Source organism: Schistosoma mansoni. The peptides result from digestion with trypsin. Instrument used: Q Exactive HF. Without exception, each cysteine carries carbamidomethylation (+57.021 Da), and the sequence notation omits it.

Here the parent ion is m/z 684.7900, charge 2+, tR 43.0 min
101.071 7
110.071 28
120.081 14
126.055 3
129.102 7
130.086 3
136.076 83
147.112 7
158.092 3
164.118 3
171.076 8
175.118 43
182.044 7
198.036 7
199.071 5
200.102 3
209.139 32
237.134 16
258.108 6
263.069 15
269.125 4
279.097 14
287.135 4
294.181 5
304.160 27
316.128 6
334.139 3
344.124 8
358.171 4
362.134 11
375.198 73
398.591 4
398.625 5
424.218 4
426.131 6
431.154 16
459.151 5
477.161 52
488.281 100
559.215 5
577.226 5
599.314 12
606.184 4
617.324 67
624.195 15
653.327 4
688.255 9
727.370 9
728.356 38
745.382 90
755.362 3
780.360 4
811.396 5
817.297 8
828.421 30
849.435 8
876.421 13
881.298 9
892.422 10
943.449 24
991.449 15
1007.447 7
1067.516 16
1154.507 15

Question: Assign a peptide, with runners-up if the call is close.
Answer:
* (-17.03)-QSYDM(+15.99)QELAER 99%

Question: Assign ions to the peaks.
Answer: 488.281 y4 | 745.382 y6 | 136.076 Y immonium | 375.198 y3 | 617.324 y5 | 477.161 b4 | 175.118 y1 | 728.356 y6-17 | 828.421 y7-64 | 304.160 y2 | 943.449 y8-64 | 624.195 b5 | 263.069 DM(+15.99) internal | 279.097 YD internal | 599.314 y5-18 | 362.134 b3 | 892.422 y7 | 727.370 y6-18 | 688.255 b6-64 | 881.298 b7 | 817.297 b7-64 | 344.124 b3-18 | 171.076 a2 | 182.044 b2-17 | 1007.447 y8 | 101.071 Q immonium | 258.108 QE internal | 426.131 YDM(+15.99) internal | 459.151 b4-18 | 199.071 b2 | 358.171 y3-17 | 606.184 b5-18 | 287.135 y2-17 | 158.092 y1-17 | 334.139 a3

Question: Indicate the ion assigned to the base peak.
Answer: m/z 488.281 is due to y4, that is, the last 4 residues (LAER), charge 1+.